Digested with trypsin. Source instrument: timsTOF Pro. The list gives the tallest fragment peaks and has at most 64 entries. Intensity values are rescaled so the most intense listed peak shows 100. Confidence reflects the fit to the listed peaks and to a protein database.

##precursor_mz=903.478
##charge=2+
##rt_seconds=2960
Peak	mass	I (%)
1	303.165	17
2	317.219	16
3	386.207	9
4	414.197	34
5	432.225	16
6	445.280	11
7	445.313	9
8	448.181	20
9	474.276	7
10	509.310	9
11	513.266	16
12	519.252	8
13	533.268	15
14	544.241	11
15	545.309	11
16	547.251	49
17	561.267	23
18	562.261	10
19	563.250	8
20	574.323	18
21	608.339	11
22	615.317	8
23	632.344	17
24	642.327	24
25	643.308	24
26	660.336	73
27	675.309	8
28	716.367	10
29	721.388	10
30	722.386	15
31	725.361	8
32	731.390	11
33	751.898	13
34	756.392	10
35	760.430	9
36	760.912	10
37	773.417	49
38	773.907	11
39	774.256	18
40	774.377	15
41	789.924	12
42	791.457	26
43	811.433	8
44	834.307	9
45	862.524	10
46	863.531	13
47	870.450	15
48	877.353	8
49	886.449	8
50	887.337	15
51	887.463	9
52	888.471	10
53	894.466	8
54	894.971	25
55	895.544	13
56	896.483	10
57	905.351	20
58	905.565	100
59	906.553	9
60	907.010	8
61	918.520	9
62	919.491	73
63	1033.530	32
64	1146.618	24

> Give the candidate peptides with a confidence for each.
IDGQFVINPTFEQLGK (very strong)

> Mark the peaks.
y3 at 317.22, y4 at 445.28, y5 at 574.32, y6 at 721.39, y8 at 919.49, y9 at 1033.53, y10 at 1146.62, y13^2 at 760.91, b4 at 414.20, b5 at 561.27, b6 at 660.34, b7 at 773.42, b8 at 887.46, y13-H2O^2 at 751.90, b5-NH3 at 544.24, b6-H2O at 642.33, b6-NH3 at 643.31, b7-NH3 at 756.39, a4 at 386.21, a6 at 632.34, precursor-H2O^2 at 894.47, precursor-NH3^2 at 894.97, int(GQFV) at 432.23, int(DGQF) at 448.18, int(PTFEQL) at 716.37, b8 iso1 at 888.47

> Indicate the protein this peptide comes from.
Polyribonucleotide nucleotidyltransferase (pnp, A0AA37KL73), residues 175 to 190.

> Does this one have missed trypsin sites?
No.